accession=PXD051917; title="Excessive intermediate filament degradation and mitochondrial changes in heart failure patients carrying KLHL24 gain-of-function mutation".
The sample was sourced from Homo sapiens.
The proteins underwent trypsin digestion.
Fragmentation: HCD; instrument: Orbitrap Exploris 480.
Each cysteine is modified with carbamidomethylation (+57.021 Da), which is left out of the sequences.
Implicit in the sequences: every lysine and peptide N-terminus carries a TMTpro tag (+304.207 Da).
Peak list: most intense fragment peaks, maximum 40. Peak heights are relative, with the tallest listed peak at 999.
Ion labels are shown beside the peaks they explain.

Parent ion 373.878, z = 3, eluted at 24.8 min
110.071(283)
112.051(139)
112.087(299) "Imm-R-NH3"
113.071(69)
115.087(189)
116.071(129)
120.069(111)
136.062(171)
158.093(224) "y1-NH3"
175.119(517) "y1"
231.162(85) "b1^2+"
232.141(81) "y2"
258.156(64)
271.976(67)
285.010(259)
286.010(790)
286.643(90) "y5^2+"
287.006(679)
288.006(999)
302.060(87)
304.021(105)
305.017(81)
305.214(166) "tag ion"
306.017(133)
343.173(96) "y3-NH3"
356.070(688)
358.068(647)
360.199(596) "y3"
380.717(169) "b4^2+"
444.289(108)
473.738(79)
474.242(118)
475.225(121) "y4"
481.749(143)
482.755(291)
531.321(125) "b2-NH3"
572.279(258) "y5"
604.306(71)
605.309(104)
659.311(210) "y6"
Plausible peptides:
1. RSPDQGR [secure, 99%]
PTMs: only the fixed ones
Bond coverage: 6 of 6
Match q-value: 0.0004
Neutral mass: 1118.612 Da
Order not shown by the fragments: none